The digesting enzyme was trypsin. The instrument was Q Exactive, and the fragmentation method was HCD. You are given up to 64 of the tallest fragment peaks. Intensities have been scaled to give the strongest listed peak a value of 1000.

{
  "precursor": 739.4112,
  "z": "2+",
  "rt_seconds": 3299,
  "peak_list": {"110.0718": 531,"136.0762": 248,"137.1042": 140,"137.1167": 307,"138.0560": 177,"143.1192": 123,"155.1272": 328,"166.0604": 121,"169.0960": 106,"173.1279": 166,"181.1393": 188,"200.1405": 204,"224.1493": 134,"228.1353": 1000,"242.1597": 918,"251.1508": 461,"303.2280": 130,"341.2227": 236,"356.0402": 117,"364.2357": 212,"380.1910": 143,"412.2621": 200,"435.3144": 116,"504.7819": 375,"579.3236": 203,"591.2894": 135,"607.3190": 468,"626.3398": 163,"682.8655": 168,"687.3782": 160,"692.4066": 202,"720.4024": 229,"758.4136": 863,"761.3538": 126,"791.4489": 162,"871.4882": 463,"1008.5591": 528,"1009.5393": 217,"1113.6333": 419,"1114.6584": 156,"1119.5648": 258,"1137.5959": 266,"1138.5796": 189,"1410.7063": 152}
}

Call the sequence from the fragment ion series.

Since the precursor at m/z 739.4112 has charge 2+, its neutral mass is 1476.808 Da.

Start at 19.018 (water plus a proton) and follow the y series from the C-terminus:
y1 155.1272: +136.1094 = K(+8.01)
y2 242.1597: +87.0325 = S
y4 412.2621: +170.1024 = a gap that fits A + V, or G + L/I (order open)
y(n) 687.3782: +275.1161 = a gap that fits F + Q, or K + M(+15.99) (order open)
y(n) 758.4136: +71.0354 = A
y(n) 871.4882: +113.0746 = L/I
y(n) 1008.5591: +137.0709 = H
What is left from the last y ion to MH+: 469.26 = a gap of unknown composition

The b-ion series, read from the N-terminus, with a start of 1.007 (one proton):
b2 228.1353: +227.1280 = a gap that fits A + R, or L/I + N, or Q + V (order open)
b3 341.2227: +113.0874 = L/I
b5 607.3190: +266.0963 = a gap that fits E + H (order open)
b6 720.4024: +113.0834 = L/I
b7 791.4489: +71.0465 = A
b(n) 1137.5959: +346.1470 = a gap of unknown composition
Gap from the last b ion to MH+ - H2O: 322.21 = a gap of unknown composition

Given the precursor mass, the b ion at 341.2227 and the y ion at 1008.5591 break bonds that are 129.04 apart: E
Given the precursor mass, the b ion at 1137.5959 and the y ion at 412.2621 break bonds that are 71.04 apart: A
Given the precursor mass, the b ion at 1137.5959 and the y ion at 242.1597 break bonds that are 99.07 apart: V

Reading, N- to C-terminus: (227.1280 Da)LEHLA(275.1161 Da)AVSK(+8) (unresolved stretches are given as masses). L = Leu or Ile.

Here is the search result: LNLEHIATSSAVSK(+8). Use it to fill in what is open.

227.1280 Da is LN, whose residues add up to 227.127.
275.1161 Da is TSS, whose residues add up to 275.112.
Its calculated mass is 1476.803 Da, and the precursor gives 1476.808.

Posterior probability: 99%
Fragment annotation: y1 at 155.1272, y2 at 242.1597, y4 at 412.2621, y7 at 687.3782, y8 at 758.4136, y9 at 871.4882, y10 at 1008.5591, y10^2 at 504.7819, y13^2 at 682.8655, b2 at 228.1353, b3 at 341.2227, b5 at 607.3190, b6 at 720.4024, b7 at 791.4489, b11 at 1137.5959, y1-18 at 137.1167, y2-18 at 224.1493, b11-18 at 1119.5648, a2 at 200.1405, a5 at 579.3236, a6 at 692.4066, int. HI at 251.1508, int. LEH at 380.1910, imm(H) at 110.0718